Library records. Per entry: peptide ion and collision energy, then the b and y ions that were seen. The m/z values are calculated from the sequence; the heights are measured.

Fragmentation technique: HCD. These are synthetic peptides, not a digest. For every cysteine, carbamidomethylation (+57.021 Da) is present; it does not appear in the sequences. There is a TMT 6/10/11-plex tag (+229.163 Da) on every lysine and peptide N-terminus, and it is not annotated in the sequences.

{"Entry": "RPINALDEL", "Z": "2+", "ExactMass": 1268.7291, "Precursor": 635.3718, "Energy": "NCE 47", "msms": [[132.102,31.0,"y1"],[261.145,1.0,"y2"],[355.729,100.0,"b4^2+"],[386.271,42.0,"b1"],[391.248,45.0,"b5^2+"],[447.790,15.0,"b6^2+"],[483.324,8.0,"b2"],[505.303,48.0,"b7^2+"],[569.825,1.0,"b8^2+"],[596.408,6.0,"b3"],[710.451,30.0,"b4"],[781.488,15.0,"b5"],[894.572,2.0,"b6"],[1009.599,9.0,"b7"]]}

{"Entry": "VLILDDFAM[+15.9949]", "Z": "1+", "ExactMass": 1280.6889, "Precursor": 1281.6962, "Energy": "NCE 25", "msms": [[237.090,2.0,"y2"],[329.239,22.0,"b1"],[384.159,2.0,"y3"],[442.323,35.0,"b2"],[555.407,71.0,"b3"],[614.213,2.0,"y5"],[668.491,54.0,"b4"],[727.297,5.0,"y6"],[783.518,84.0,"b5"],[840.381,4.0,"y7"],[898.545,100.0,"b6"],[953.465,8.0,"y8"],[1045.613,74.0,"b7"],[1116.650,86.0,"b8"]]}

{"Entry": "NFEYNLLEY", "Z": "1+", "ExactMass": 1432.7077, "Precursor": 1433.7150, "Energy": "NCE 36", "msms": [[344.213,48.0,"b1"],[491.282,33.0,"b2"],[620.324,92.0,"b3"],[783.387,42.0,"b4"],[897.430,100.0,"b5"],[1010.514,24.0,"b6"],[1123.599,5.0,"b7"]]}

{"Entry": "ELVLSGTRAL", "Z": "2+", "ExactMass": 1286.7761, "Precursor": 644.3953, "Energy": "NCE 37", "msms": [[132.102,11.0,"y1"],[203.139,16.0,"y2"],[359.213,100.0,"b1"],[460.288,4.0,"y4"],[472.297,69.0,"b2"],[517.309,12.0,"y5"],[543.329,81.0,"b8^2+"],[571.365,91.0,"b3"],[578.848,17.0,"b9^2+"],[604.341,32.0,"y6"],[684.449,60.0,"b4"],[717.425,37.0,"y7"],[771.481,28.0,"b5"],[816.494,32.0,"y8"],[828.503,16.0,"b6"],[929.578,48.0,"y9"]]}

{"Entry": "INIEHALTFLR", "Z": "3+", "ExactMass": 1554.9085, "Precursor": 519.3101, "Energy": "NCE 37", "msms": [[175.119,19.0,"y1"],[288.203,3.0,"y2"],[343.254,10.0,"b1"],[418.745,63.0,"b5^2+"],[429.253,17.0,"y7^2+"],[435.271,8.0,"y3"],[454.264,20.0,"b6^2+"],[457.297,52.0,"b2"],[510.806,3.0,"b7^2+"],[536.319,32.0,"y4"],[561.329,2.0,"b8^2+"],[570.381,38.0,"b3"],[607.338,1.0,"y10^2+"],[649.403,55.0,"y5"],[699.424,100.0,"b4"],[720.440,71.0,"y6"],[836.483,2.0,"b5"],[857.499,23.0,"y7"],[986.542,5.0,"y8"]]}

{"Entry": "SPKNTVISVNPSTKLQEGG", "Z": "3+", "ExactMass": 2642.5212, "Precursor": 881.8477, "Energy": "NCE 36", "msms": [[133.061,2.0,"y2"],[262.103,1.0,"y3"],[317.202,18.0,"b1"],[386.260,5.0,"b3^2+"],[390.162,1.0,"y4"],[443.282,10.0,"b4^2+"],[493.805,56.0,"b5^2+"],[543.340,86.0,"b6^2+"],[573.322,10.0,"y9^2+"],[599.882,68.0,"b7^2+"],[643.398,100.0,"b8^2+"],[692.932,15.0,"b9^2+"],[723.393,1.0,"y12^2+"],[749.953,40.0,"b10^2+"],[771.513,1.0,"b3"],[860.504,9.0,"y6"],[885.556,6.0,"b4"],[961.552,10.0,"y7"],[986.604,5.0,"b5"],[1048.584,8.0,"y8"],[1085.672,8.0,"b6"],[1145.636,35.0,"y9"],[1164.170,2.0,"y18^2+"],[1198.756,5.0,"b7"],[1259.679,12.0,"y10"],[1285.788,7.0,"b8"],[1358.748,2.0,"y11"],[1384.856,1.0,"b9"],[1445.780,5.0,"y12"],[1498.899,3.0,"b10"],[1558.864,3.0,"y13"]]}

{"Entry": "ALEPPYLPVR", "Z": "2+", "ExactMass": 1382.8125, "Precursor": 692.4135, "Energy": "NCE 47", "msms": [[175.119,44.0,"y1"],[274.187,2.0,"y2"],[301.207,77.0,"b1"],[371.240,23.0,"y3"],[414.291,47.0,"b2"],[484.324,8.0,"y4"],[543.334,100.0,"b3"],[640.387,24.0,"b4"],[647.388,4.0,"y5"],[737.440,2.0,"b5"],[744.440,9.0,"y6"],[841.493,53.0,"y7"],[900.503,6.0,"b6"],[970.536,1.0,"y8"],[1083.620,2.0,"y9"]]}